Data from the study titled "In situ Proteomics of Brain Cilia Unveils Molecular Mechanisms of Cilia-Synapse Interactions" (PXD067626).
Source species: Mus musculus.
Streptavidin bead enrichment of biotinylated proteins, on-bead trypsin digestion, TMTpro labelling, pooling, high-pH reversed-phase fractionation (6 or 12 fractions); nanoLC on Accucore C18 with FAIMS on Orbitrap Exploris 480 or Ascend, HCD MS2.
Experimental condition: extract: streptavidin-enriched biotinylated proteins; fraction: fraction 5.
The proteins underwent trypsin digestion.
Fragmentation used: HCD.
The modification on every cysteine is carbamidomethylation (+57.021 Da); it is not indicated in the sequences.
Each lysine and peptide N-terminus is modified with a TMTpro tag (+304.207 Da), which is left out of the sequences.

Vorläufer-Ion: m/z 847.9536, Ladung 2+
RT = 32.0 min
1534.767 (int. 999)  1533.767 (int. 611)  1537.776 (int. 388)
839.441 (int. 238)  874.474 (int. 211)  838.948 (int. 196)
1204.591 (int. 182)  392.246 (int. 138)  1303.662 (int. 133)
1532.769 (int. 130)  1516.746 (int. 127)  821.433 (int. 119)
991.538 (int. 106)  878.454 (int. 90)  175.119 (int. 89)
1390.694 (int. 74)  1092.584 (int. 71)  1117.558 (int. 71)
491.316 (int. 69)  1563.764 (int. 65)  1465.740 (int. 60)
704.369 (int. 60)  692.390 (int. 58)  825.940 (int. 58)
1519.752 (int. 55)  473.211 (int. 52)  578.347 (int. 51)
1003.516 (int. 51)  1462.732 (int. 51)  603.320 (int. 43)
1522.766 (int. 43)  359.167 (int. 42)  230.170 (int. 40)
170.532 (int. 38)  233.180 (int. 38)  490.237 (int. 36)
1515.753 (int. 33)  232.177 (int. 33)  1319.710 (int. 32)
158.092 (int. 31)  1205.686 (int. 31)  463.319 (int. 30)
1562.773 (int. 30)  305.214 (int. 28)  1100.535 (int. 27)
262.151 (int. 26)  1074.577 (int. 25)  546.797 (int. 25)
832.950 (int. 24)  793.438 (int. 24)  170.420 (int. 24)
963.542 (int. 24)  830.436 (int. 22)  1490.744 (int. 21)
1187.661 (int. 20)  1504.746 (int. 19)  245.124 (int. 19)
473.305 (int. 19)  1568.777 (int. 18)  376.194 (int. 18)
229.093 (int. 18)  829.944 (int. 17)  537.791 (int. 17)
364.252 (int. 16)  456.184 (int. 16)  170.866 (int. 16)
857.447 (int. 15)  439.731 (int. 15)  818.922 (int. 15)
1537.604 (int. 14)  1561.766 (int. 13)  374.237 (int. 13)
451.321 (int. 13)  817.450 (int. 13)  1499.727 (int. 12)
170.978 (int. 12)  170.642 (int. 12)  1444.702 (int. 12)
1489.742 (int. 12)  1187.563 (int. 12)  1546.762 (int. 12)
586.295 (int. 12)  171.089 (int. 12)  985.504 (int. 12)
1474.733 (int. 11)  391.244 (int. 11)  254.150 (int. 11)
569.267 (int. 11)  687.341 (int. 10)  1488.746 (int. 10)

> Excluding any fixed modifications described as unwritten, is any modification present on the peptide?
The answer is no.

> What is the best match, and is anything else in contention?
SVSNEGLTLNNSR [very high, 99%]

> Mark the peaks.
158.09 -> y1-NH3, 175.12 -> y1, 229.09 -> int(NN), 245.12 -> y2-NH3, 262.15 -> y2, 305.21 -> whole tag, 359.17 -> y3-NH3, 364.25 -> a1, 376.19 -> y3, 392.25 -> b1, 463.32 -> a2, 473.21 -> y4-NH3, 473.31 -> b2-H2O, 490.24 -> y4, 491.32 -> b2, 578.35 -> b3, 586.30 -> y5-NH3, 603.32 -> y5, 687.34 -> y6-NH3, 692.39 -> b4, 704.37 -> y6, 793.44 -> a5, 817.45 -> y7, 821.43 -> b5, 838.95 -> precursor-H2O^2, 839.44 -> precursor-NH3^2, 857.45 -> y8-NH3, 874.47 -> y8, 878.45 -> b6, 963.54 -> a7, 985.50 -> y9-H2O, 991.54 -> b7, 1003.52 -> y9, 1074.58 -> b8-H2O, 1092.58 -> b8, 1100.54 -> y10-NH3, 1117.56 -> y10, 1187.56 -> y11-NH3, 1187.66 -> b9-H2O, 1204.59 -> y11, 1303.66 -> y12, 1319.71 -> b10

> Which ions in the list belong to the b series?
b1, b2, b3, b4, b5, b6, b7, b8 and b10.

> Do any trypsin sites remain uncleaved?
The peptide contains none.

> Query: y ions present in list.
y1, y2, y3, y4, y5, y6, y7, y8, y9, y10, y11 and y12.